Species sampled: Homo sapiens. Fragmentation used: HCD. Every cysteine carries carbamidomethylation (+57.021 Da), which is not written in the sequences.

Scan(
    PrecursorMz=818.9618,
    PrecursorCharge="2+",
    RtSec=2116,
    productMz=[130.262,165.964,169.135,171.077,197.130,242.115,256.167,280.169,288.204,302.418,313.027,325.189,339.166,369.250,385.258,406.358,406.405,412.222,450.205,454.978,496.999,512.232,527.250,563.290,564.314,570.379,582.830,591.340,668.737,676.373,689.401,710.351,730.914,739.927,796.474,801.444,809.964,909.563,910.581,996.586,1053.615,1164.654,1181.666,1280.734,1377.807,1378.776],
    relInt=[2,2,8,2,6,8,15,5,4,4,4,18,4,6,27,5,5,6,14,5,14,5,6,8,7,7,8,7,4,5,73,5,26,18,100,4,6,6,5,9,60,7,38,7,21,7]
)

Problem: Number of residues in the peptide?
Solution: Number of residues: 16.

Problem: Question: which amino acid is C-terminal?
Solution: Arginine, symbol R.

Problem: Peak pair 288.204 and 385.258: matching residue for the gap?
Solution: The observed gap, 97.054, agrees with the residue mass of proline (P), 97.053.

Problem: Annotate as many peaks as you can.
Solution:
288.204  y2 +LR
385.258  y3 +P
570.379  y5 +GK
796.474  y7 +PE
909.563  y8 +I
996.586  y9 +S
1053.615  y10 +G
1181.666  y11 +Q
591.340  y11(2+)
1280.734  y12 +V
1377.807  y13 +P
689.401  y13(2+)
739.927  y14(2+) +T
1164.654  y11-NH3
582.830  y11-NH3(2+)
730.914  y14-H2O(2+)
242.115  b3-H2O
339.166  b4-H2O
710.351  b8-H2O
809.964  p-H2O(2+)
169.135  int(PV-CO)
197.130  int(PV)
325.189  int(PVQ)
412.222  int(PEGK)

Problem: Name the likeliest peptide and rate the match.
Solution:
  ASTPVQGSIPEGKPLR (99%)